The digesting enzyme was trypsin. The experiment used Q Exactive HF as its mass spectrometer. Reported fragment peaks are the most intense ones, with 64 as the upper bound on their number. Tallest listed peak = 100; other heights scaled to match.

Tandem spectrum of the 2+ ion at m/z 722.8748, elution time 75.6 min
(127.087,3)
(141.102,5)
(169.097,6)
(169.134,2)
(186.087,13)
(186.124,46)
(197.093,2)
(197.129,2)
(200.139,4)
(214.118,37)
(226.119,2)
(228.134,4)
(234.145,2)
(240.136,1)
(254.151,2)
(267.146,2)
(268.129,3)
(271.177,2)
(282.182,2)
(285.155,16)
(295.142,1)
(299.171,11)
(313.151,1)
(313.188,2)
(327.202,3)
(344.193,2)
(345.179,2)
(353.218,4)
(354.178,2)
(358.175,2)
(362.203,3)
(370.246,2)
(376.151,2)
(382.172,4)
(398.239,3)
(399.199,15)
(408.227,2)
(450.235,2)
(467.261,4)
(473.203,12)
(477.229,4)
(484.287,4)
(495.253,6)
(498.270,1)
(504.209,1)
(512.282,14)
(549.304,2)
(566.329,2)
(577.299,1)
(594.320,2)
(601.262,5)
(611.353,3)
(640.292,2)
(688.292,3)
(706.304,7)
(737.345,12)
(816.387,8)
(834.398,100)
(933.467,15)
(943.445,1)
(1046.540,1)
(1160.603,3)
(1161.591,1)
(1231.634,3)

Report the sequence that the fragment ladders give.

Converting the precursor at m/z 722.8748 (2+) to neutral mass gives 1443.735 Da.

y ions, from the C-terminus, starting at water plus a proton (19.018):
y2 234.145: +215.127 = tentatively K + S, order unknown
y3 362.203: +128.058 = Q
y4 477.229: +115.026 = D
y5 640.292: +163.063 = Y
y6 737.345: +97.053 = P
y7 834.398: +97.053 = P
y8 933.467: +99.069 = V
y10 1160.603: +227.136 = tentatively A + R, or L/I + N, or Q + V, order unknown
y11 1231.634: +71.031 = A
Between the last y ion and the whole peptide (MH+): 213.11 = tentatively G + R, or N + V, order unknown

b ladder, starting at 1.007 for a proton, read from the N-terminus:
b2 214.118: +213.111 = tentatively G + R, or N + V, order unknown
b3 285.155: +71.037 = A
b4 399.199: +114.044 = N
b5 512.282: +113.083 = L/I
b6 611.353: +99.071 = V

Reading, N- to C-terminus: (213.111 Da)ANLVPPYDQ(215.127 Da) (unresolved stretches are given as masses). Leu and Ile weigh the same, so both are written L.

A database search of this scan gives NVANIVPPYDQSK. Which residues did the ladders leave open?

213.111 = NV (calculated 213.111)
215.127 = SK (calculated 215.127)
The peptide's calculated mass is 1443.736 Da.

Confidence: 0.99
Peaks accounted for:
234.145,y2
362.203,y3
477.229,y4
640.292,y5
737.345,y6
834.398,y7
933.467,y8
1160.603,y10
1231.634,y11
214.118,b2
285.155,b3
399.199,b4
512.282,b5
611.353,b6
344.193,y3-H2O
345.179,y3-NH3
816.387,y7-H2O
197.093,b2-NH3
267.146,b3-H2O
268.129,b3-NH3
382.172,b4-NH3
495.253,b5-NH3
594.320,b6-NH3
186.124,a2
484.287,a5
169.134,int. VP-CO
186.087,int. AN
197.129,int. VP
200.139,int. NI-CO
228.134,int. NI
299.171,int. ANI
327.202,int. NIV
358.175,int. PPY
376.151,int. PYD
398.239,int. VANI
473.203,int. PPYD
504.209,int. PYDQ
601.262,int. PPYDQ
688.292,int. PPYDQS